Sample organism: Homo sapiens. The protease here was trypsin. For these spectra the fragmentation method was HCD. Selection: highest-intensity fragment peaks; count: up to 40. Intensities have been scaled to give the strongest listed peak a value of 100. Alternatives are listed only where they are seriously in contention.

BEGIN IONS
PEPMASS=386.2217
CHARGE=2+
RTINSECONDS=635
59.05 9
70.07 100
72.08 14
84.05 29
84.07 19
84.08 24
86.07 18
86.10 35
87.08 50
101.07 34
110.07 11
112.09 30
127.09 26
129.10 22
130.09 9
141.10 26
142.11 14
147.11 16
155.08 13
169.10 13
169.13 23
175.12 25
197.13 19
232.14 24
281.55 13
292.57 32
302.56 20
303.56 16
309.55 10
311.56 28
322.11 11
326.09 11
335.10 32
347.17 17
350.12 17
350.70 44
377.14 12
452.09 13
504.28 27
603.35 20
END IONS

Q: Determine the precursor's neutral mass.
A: 770.429 Da, the result of (m/z minus 1.00728) times 2.

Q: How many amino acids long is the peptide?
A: It has 8 residues.

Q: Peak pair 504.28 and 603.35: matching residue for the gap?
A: gap=99.07; residue=valine (V); residue mass=99.07

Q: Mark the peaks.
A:
Imm-P: 70.07
Imm-V: 72.08
Imm-Q-NH3: 84.05
Imm-K-NH3: 84.08
Imm-Q: 101.07
y1-H2O: 129.10
y1-NH3: 130.09
a2: 141.10
y1: 147.11
b2: 169.10
y7++: 350.70
y5: 504.28
y6: 603.35

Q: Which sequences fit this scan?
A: APVSQAAK [99%]

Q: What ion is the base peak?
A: Peak m/z 70.07 -> Imm-P: the immonium ion of proline.

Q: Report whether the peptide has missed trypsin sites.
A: Missed sites: 0.